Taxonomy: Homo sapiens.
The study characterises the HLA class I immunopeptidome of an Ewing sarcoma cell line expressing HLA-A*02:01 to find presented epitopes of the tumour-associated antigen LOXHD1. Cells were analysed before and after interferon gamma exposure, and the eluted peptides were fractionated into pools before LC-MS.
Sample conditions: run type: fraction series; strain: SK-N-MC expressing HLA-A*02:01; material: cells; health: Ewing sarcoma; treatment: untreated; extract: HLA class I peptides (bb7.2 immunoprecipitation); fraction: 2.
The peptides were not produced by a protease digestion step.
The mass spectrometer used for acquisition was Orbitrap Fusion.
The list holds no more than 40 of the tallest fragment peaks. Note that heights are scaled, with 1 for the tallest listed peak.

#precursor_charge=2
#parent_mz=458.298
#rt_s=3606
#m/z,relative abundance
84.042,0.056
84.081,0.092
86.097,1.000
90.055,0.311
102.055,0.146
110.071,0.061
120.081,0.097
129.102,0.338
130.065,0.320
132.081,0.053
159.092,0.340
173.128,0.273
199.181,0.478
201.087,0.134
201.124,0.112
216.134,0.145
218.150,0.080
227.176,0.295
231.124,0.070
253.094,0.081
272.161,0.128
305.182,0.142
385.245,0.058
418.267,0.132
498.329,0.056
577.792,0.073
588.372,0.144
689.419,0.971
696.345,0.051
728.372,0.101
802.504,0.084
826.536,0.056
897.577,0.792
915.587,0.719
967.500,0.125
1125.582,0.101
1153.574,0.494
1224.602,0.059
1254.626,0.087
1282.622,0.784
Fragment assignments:
84.08  imm(K-NH3)
86.10  imm(L/I)
90.06  y1
199.18  a2
201.12  y2-NH3
216.13  internal-SK
218.15  y2
227.18  b2
272.16  internal-LTG
305.18  y3
385.25  b4
418.27  y4
498.33  b5
588.37  y6
689.42  y7
802.50  y8
826.54  b8
915.59  parent
Match: LLTGIISKA (99%)
Modified residues: none; Explained intensity: 52%; Cleavages seen: 8 of 8; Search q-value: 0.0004; Protein: Nuclear pore complex protein Nup205 (NUP205, Q92621); Position in protein: 1675-1683; Taxon: Homo sapiens; Stretches of unproven order: none